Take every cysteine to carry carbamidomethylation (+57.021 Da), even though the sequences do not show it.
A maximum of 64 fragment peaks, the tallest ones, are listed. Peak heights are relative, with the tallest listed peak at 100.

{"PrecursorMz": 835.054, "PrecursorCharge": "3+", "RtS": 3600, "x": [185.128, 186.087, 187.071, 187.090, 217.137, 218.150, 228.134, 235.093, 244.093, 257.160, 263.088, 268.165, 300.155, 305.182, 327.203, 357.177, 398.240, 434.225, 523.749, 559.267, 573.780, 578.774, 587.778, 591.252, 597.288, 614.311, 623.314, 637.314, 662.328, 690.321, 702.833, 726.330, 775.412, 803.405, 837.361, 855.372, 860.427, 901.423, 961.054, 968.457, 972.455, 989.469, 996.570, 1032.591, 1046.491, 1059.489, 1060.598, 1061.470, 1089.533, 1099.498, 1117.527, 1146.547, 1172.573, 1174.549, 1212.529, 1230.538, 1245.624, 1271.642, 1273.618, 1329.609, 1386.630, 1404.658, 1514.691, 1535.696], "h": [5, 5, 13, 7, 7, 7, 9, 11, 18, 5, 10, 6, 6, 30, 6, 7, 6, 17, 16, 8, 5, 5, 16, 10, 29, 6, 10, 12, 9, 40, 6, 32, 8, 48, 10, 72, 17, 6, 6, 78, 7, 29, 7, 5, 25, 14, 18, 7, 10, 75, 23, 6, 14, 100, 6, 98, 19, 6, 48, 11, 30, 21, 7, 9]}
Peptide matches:
- DRDGFVLGEGAGVMMLEEYESAK (99%)
Calculated mass: 2502.1407 Da
Matched intensity: 88%
Backbone bonds with an ion: 17 of 22
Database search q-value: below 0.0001
Measured neutral mass: 2502.140 Da
Marked peaks: y2 218.15, y3 305.18, y4 434.23, y5 597.29, y6 726.33, y7 855.37, y8 968.46, y9 1099.50, y10 1230.54, y11 1329.61, y12 1386.63, y14 1514.69, b5 591.25, b6 690.32, b7 803.41, b8 860.43, b9 989.47, b10 1046.49, b10(2+) 523.75, b11 1117.53, b11(2+) 559.27, b12 1174.55, b12(2+) 587.78, b13 1273.62, b13(2+) 637.31, b14 1404.66, b14(2+) 702.83, b15 1535.70, y7-H2O 837.36, y10-H2O 1212.53, b12-H2O(2+) 578.77, a6 662.33, a7 775.41, a11 1089.53, a12 1146.55, a13 1245.62, internal GAG 186.09, internal GE 187.07, internal AGV 228.13, internal MM-CO 235.09, internal GEG 244.09, internal MM 263.09, internal LGE 300.16, internal LGEG 357.18

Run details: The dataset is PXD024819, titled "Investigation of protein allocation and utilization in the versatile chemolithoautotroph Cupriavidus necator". The sample is from Cupriavidus necator H16. Sample conditions: strain: H16 (DSM 428); genome: GCA_000009285.2; material: whole cells; setting: chemostat steady state; medium: minimal medium, ammonium limitation (fructose carbon source); dilution rate: 0.20 per hour. Protease used: trypsin. Acquisition details: instrument Q Exactive HF, fragmentation HCD.